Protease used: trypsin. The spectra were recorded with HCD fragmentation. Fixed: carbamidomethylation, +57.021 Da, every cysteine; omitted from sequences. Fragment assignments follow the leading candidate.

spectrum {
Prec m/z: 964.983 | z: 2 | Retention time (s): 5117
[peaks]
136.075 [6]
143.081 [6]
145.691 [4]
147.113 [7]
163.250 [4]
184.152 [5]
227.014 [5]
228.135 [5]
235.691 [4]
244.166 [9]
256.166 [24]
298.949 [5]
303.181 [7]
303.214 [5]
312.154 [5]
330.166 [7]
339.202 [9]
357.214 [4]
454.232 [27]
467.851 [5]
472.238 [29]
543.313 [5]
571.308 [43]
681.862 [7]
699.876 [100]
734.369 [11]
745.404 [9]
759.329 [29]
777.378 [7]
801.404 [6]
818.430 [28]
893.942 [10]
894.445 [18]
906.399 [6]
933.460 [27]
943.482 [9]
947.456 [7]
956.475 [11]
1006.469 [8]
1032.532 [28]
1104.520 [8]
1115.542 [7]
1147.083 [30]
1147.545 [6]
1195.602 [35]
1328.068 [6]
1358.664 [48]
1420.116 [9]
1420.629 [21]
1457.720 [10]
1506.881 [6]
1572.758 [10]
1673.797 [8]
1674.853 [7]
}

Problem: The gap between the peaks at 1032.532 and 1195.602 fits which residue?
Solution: That is a gap of 163.070, so it matches tyrosine (Y) (residue mass 163.063).

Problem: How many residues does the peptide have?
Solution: 16 amino acid residues.

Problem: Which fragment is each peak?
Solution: 147.11: y1 | 303.21: y2 | 818.43: y7 | 933.46: y8 | 1032.53: y9 | 1195.60: y10 | 1358.66: y11 | 1457.72: y12 | 1572.76: y13 | 1673.80: y14 | 893.94: y15++ | 143.08: b1 | 256.17: b2 | 357.21: b3 | 472.24: b4 | 571.31: b5 | 734.37: b6 | 801.40: y7-NH3 | 339.20: b3-H2O | 454.23: b4-H2O | 543.31: a5 | 956.48: prec-NH3++ | 312.15: internal ITD-H2O | 330.17: internal ITD | 136.08: imm(Y) | 894.45: y15++ isotope

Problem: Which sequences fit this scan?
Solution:
- (carb)-VITDVYYVDGTEVERK (99%)

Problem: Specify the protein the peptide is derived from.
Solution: TP53-binding protein 1 (TP53BP1, Q12888), residues 1253 to 1268.